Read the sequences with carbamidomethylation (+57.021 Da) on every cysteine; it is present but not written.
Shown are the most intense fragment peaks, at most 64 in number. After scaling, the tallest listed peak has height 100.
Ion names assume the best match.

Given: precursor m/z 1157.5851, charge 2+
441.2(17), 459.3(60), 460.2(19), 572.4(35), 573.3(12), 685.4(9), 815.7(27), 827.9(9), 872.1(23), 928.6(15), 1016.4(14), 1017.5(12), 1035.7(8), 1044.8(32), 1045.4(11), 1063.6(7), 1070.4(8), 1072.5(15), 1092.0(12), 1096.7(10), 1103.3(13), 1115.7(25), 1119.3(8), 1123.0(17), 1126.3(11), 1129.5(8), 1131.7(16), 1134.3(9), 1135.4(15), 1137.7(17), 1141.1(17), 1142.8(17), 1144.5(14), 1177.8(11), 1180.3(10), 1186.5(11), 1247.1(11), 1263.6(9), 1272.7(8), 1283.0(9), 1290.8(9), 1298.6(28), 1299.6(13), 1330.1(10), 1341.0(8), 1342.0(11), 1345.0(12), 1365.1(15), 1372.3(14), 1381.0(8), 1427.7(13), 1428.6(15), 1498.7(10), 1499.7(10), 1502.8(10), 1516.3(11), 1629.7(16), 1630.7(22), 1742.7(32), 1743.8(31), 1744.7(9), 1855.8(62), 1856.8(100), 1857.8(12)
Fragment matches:
y4	459.3
y5	572.4
y6	685.4
y9	1016.4
y10	1115.7
y18(2+)	1044.8
b9	1070.4
b11	1298.6
b12	1427.7
b13	1498.7
b14	1629.7
b15	1742.7
b15(2+)	872.1
b16	1855.8
b16(2+)	928.6
y4-18	441.2
y18-18(2+)	1035.7
b19(2+) or y19-18(2+)	1092.0
y4+i	460.2
y5+i	573.3
b11+i	1299.6
b13+i	1499.7
b15+i	1743.8
First choice: ILPDQDKMEEVEAMLLPETL
Match confidence: 0.99
Other contenders: none close
Modified residues: none | Formula: C101H168N22O35S2 | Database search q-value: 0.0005 | Protein's organism: Homo sapiens | Neutral mass: 2313.156 Da | Order not shown by the fragments: P3-E9, P17-L20

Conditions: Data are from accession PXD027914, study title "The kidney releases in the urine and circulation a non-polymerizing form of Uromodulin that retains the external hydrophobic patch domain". Taxonomy: Homo sapiens. The sample: method: Orbitrap Fusion Lumos, chymotrypsin digest, CID. Enzyme used for proteolysis: chymotrypsin. Fragmentation technique: CID. Fragments were measured at unit resolution, so match them within 0.5 m/z.